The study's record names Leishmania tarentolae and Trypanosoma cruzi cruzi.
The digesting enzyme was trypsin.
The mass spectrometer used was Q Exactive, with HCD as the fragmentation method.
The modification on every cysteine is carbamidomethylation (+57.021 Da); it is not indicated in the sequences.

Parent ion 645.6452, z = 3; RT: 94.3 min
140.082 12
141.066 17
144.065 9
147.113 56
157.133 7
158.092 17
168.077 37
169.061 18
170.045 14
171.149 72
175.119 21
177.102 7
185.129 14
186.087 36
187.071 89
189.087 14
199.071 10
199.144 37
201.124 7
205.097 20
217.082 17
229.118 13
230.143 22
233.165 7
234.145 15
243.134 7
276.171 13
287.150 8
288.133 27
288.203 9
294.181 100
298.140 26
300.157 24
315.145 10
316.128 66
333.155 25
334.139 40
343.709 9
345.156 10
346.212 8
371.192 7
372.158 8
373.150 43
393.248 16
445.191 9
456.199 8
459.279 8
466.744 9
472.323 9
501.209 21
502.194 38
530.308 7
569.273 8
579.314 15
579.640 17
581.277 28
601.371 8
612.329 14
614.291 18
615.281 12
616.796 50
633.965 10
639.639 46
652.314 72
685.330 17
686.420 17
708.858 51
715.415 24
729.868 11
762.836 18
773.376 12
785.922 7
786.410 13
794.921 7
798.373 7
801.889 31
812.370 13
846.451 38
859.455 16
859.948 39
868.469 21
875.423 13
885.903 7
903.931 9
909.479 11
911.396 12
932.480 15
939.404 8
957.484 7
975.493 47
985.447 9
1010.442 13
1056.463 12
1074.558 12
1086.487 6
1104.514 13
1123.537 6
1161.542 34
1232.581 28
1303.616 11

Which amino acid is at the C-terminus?
Lysine, symbol K.

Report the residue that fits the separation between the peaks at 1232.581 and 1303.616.
The spacing of 71.035 matches alanine (A), whose residue mass is 71.037.

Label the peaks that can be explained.
147.113 (y1 +K), 294.181 (y2 +F), 393.248 (y3 +V), 530.308 (y4 +H), 343.709 (y5²⁺ +R), 932.480 (y7 +MD), 466.744 (y7²⁺), 1104.514 (y9 +GD), 1161.542 (y10 +G), 581.277 (y10²⁺), 1232.581 (y11 +A), 616.796 (y11²⁺), 1303.616 (y12 +A), 652.314 (y12²⁺), 708.858 (y13²⁺ +L), 773.376 (y14²⁺ +E), 801.889 (y15²⁺ +G), 875.423 (y16²⁺ +F), 903.931 (y17²⁺ +G), 186.087 (b2 +QG), 333.155 (b3 +F), 276.171 (y2-H2O), 168.077 (b2-H2O), 169.061 (b2-NH3), 315.145 (b3-H2O), 316.128 (b3-NH3), 373.150 (b4-NH3), 501.209 (b5-H2O), 502.194 (b5-NH3), 614.291 (b6-H2O), 615.281 (b6-NH3), 685.330 (b7-H2O), 985.447 (b11-H2O), 762.836 (b15-H2O²⁺), 812.370 (b16-H2O²⁺), 885.903 (b17-H2O²⁺), 158.092 (a2), 639.639 (precursor-H2O³⁺), 157.133 (internal LA-CO), 177.102 (internal GF-CO), 185.129 (internal LA), 187.071 (internal GE), 205.097 (internal GF), 243.134 (internal EL), 300.157 (internal GEL), 334.139 (internal FGE), 371.192 (internal GELA)

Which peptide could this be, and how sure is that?
QGFGELAAGGDMDRHVFK
Assignment confidence: very high, 99%

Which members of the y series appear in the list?
y1, y2, y3, y4, y5, y7, y9, y10, y11, y12, y13, y14, y15, y16 and y17.

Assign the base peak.
The ion at m/z 294.181 is y2, corresponding to the last 2 residues (FK), charge 1+.

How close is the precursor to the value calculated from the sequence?
The m/z should be 645.6441 in theory, so the error is +1.7 ppm.